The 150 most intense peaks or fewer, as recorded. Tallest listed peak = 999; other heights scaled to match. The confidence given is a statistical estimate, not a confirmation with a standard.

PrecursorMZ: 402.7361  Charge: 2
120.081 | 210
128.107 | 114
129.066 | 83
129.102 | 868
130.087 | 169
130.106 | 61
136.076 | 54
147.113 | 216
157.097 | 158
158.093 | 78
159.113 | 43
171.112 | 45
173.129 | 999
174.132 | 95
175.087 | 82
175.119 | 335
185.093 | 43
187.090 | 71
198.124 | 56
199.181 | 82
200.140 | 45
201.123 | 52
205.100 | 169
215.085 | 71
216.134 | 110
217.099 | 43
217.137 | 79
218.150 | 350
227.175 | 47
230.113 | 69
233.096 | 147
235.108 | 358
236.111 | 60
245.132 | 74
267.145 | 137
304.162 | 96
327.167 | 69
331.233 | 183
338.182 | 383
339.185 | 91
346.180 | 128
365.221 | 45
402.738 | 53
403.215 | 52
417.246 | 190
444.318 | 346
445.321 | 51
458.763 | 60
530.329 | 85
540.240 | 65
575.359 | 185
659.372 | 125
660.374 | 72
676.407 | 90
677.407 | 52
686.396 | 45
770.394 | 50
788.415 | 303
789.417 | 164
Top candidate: GATMLLAK (prob. 99%)
Chemical formula: C35H65N9O10S; Theoretical neutral mass: 803.4575 Da; Error: +0.2 ppm; Cleavages seen: 6 of 7; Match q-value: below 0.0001; Protein match: Methylmalonate-semialdehyde/malonate-semialdehyde dehydrogenase [acylating], mitochondrial (Aldh6a1, Q9EQ20); Cleavage: one end was not made by the enzyme; Order not shown by the fragments: G1-A2
Peak assignments:
  129.07 b2
  129.10 y1-H2O
  130.09 y1-NH3
  130.11 y1-H2O isotope
  147.11 y1
  200.14 y2-H2O
  201.12 y2-NH3
  218.15 y2
  230.11 b3
  331.23 y3
  346.18 int. TML
  365.22 y7-H2O^2+
  402.74 p^2+
  444.32 y4
  445.32 y4 isotope
  575.36 y5
  676.41 y6
  677.41 y6 isotope

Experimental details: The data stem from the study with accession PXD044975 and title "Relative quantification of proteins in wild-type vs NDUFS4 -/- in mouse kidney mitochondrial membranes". Species of origin: Mus musculus. Sample conditions: material: kidney mitochondrial membranes; genotype: wild type; health: healthy; time: age 4-5 weeks. The digesting enzyme was trypsin. Fragmentation: HCD; instrument: Q Exactive HF.